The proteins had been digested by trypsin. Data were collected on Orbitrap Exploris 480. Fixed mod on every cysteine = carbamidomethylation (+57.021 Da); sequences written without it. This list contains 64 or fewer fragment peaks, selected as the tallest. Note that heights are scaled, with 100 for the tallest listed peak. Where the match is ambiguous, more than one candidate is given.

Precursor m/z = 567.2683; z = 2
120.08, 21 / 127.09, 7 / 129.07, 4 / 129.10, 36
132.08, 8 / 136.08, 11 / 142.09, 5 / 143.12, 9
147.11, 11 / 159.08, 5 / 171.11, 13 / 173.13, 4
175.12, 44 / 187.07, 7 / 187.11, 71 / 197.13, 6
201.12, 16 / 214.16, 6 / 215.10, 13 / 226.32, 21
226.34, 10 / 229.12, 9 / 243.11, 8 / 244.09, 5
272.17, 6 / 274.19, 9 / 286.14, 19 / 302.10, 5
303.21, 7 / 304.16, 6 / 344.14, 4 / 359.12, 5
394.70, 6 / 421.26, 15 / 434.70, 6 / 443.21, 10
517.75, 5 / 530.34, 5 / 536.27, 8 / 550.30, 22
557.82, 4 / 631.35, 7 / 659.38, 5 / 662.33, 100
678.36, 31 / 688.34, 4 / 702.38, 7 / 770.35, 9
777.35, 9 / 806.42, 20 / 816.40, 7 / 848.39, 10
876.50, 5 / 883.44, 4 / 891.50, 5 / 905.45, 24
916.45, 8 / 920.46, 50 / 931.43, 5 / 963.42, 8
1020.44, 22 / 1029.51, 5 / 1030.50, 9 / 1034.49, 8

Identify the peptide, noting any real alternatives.
LGDADPNFER (90%)

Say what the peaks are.
y1 (175.12); y2 (304.16); y5 (662.33); y6 (777.35); y7 (848.39); y8 (963.42); y9 (1020.44); b2 (171.11); b3 (286.14); a2 (143.12); GDA internal (244.09); DAD internal (302.10); GDAD internal (359.12); F immonium (120.08)

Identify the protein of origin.
Serine/threonine-protein kinase SIK3 (Sik3, M0RD40), residues 319 to 328.

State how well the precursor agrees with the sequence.
Calc. m/z 567.2647, error +6.3 ppm.

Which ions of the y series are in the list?
y1, y2, y5, y6, y7, y8 and y9.